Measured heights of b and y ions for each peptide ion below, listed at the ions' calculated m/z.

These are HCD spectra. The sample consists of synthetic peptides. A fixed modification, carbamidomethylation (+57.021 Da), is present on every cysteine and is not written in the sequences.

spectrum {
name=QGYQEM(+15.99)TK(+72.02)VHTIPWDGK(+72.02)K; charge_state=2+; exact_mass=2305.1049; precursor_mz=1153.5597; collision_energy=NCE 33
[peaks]
[147.113:38][y1+] [186.087:27][b2+] [349.151:11][b3+] [477.209:12][b4+] [1153.600:100][y9+]
}

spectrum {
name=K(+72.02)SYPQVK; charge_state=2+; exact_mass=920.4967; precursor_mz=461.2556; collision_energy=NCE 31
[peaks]
[147.113:62][y1+] [246.181:21][y2+] [274.639:1][b4++] [288.155:36][b2+] [317.682:1][y5++]
[338.669:3][b5++] [361.198:2][y6++] [374.240:8][y3+] [388.203:4][b6++] [451.219:31][b3+]
[471.293:100][y4+] [548.271:5][b4+] [634.356:64][y5+] [676.330:8][b5+] [721.388:71][y6+]
[775.398:2][b6+]
}

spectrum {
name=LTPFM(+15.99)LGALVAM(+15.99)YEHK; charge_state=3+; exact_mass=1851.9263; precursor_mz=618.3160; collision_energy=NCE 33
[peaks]
[147.113:11][y1+] [215.139:41][b2+] [284.172:32][y2+] [362.160:7][y5++] [397.679:24][y6++]
[413.214:11][y3+] [447.213:13][y7++] [503.755:5][y8++] [539.273:4][y9++] [567.784:4][y10++]
[576.278:27][y4+] [624.326:3][y11++] [697.844:13][y12++] [723.313:35][y5+] [771.378:9][y13++]
[794.350:100][y6+] [819.905:22][y14++] [847.438:5][b8+] [893.419:42][y7+] [1006.503:20][y8+]
[1077.540:13][y9+] [1134.561:29][y10+] [1247.645:17][y11+] [1394.681:7][y12+]
}

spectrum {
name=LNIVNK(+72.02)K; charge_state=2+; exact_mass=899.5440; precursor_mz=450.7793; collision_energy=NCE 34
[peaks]
[147.113:18][y1+] [228.134:100][b2+] [341.218:7][b3+] [347.229:59][y2+] [461.272:82][y3+]
[560.340:79][y4+] [673.424:48][y5+] [787.467:32][y6+]
}

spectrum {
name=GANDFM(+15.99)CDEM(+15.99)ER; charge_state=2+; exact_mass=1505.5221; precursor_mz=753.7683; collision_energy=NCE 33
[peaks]
[129.066:47][b2+] [175.119:60][y1+] [243.109:43][b3+] [304.162:38][y2+] [358.136:72][b4+]
[451.197:40][y3+] [505.204:18][b5+] [580.240:86][y4+] [652.240:12][b6+] [695.266:100][y5+]
}

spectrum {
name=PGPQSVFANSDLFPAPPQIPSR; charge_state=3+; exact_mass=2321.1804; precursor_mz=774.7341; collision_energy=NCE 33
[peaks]
[155.081:2][b2+] [175.119:5][y1+] [252.134:1][b3+] [349.203:12][y6++] [359.204:11][y3+]
[380.193:14][b4+] [397.730:78][y7++] [433.248:1][y8++] [467.225:3][b5+] [472.288:4][y4+]
[481.775:5][y9++] [555.309:2][y10++] [566.293:10][b6+] [600.346:3][y5+] [697.399:18][y6+]
[713.362:11][b7+] [784.399:7][b8+] [794.452:38][y7+] [865.489:11][y8+] [898.442:4][b9+]
[962.542:100][y9+] [985.474:1][b10+] [1100.501:31][b11+] [1109.610:9][y10+] [1213.585:7][b12+]
[1222.694:1][y11+] [1360.653:3][b13+]
}

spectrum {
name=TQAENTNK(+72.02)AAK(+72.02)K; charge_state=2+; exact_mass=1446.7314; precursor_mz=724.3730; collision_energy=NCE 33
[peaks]
[147.113:19][y1+] [230.114:92][b2+] [301.151:31][b3+] [347.229:27][y2+] [418.266:24][y3+]
[489.303:36][y4+] [689.419:18][y5+] [803.462:21][y6+] [904.510:19][y7+] [1018.553:38][y8+]
[1147.595:40][y9+] [1218.632:100][y10+]
}

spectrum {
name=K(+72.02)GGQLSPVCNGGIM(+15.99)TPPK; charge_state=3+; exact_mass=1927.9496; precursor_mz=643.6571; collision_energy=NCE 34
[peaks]
[147.113:13][y1+] [171.113:9][y3++] [244.166:23][y2+] [258.145:41][b2+] [315.166:10][b3+]
[836.413:100][y16++] [864.924:15][y17++] [930.471:6][y9+] [1113.536:24][b10+]
}

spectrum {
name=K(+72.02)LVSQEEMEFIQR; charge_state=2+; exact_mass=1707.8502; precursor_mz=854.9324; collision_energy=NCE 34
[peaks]
[175.119:100][y1+] [303.178:12][y2+] [314.207:36][b2+] [413.276:15][b3+] [563.330:7][y4+]
[823.413:18][y6+] [952.456:15][y7+] [1081.498:15][y8+] [1296.589:54][y10+] [1395.657:41][y11+]
[1508.741:67][y12+] [1534.746:8][b12+]
}

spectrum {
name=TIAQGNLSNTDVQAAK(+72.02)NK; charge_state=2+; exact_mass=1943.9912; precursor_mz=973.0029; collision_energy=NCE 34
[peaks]
[147.113:38][y1+] [215.139:100][b2+] [261.156:44][y2+] [461.272:37][y3+] [603.346:53][y5+]
[731.405:41][y6+] [1247.623:43][y11+]
}

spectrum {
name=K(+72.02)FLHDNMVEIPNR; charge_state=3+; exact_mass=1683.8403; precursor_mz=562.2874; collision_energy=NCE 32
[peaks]
[175.119:26][y1+] [193.611:10][y3++] [250.153:4][y4++] [289.162:4][y2+] [299.671:1][b4++]
[348.192:4][b2+] [357.184:8][b5++] [364.208:3][y6++] [386.215:80][y3+] [414.206:40][b6++]
[429.729:1][y7++] [461.276:5][b3+] [479.726:9][b7++] [499.299:36][y4+] [593.782:1][b9++]
[598.335:4][b4+] [612.793:6][y10++] [628.341:100][y5+] [650.324:2][b10++] [669.335:3][y11++]
[713.362:5][b5+] [727.410:31][y6+] [742.869:1][y12++] [827.405:39][b6+] [858.450:7][y7+]
[958.445:42][b7+] [972.493:1][y8+] [1057.514:6][b8+] [1087.520:1][y9+] [1186.556:6][b9+]
[1299.640:1][b10+]
}